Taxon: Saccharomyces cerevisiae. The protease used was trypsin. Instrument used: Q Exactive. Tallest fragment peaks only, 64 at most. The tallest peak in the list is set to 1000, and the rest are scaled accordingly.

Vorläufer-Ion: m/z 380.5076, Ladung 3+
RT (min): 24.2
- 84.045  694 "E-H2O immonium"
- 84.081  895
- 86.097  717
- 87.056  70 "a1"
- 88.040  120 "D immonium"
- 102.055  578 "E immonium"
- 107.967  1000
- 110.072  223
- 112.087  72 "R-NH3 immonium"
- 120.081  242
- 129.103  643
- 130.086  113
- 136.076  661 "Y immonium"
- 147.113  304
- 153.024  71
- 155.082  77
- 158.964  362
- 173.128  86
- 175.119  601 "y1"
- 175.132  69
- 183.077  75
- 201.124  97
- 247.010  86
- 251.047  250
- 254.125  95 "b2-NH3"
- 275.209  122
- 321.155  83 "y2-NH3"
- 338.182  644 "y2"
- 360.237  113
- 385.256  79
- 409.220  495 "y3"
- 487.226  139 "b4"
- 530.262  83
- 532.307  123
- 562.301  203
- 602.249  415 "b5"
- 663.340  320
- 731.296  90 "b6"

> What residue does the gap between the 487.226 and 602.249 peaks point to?
Peak-to-peak difference 115.023; matches aspartate (D), residue mass 115.027.

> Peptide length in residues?
It contains 9 residues.

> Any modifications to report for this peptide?
No, none.

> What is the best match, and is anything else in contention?
NRTDDEAYR [almost certain]